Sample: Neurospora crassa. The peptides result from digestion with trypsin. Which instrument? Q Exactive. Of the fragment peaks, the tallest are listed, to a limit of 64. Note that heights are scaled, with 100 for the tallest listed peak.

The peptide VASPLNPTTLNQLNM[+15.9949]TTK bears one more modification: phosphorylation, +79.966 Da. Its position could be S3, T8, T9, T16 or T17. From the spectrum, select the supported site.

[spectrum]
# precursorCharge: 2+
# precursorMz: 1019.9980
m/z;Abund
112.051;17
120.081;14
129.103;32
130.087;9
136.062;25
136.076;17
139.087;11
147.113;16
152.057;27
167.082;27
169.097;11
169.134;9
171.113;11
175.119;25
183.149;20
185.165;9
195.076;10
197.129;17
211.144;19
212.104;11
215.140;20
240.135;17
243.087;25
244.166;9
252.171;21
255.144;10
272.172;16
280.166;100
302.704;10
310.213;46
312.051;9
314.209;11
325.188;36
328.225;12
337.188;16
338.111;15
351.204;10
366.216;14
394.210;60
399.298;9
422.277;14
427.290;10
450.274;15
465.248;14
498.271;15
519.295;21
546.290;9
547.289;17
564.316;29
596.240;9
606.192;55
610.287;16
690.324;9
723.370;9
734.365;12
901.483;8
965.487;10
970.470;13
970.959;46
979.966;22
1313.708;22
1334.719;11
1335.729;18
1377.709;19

The site is S3, that is, VAS[+79.9663]PLNPTTLNQLNM[+15.9949]TTK. Agreement with b3 at 338.111 and y12 at 1377.709 is found for S3 but not for T8. Ion(s) b3 at 338.111 and y12 at 1377.709: match for S3, no match for T9. Compatible with b3 at 338.111, y5 at 610.287 and y12 at 1377.709: S3. Not compatible: T16.

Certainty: 99%
Explained peaks: [(129.103, "y1-H2O"), (130.087, "y1-NH3"), (147.113, "y1"), (171.113, "b2"), (240.135, "b3-H3PO4"), (337.188, "b4-H3PO4"), (338.111, "b3"), (450.274, "b5-H3PO4"), (546.290, "y5-CH4SO"), (564.316, "b6-H3PO4"), (610.287, "y5"), (723.370, "y6"), (970.470, "y17²⁺"), (1313.708, "y12-CH4SO"), (1377.709, "y12")]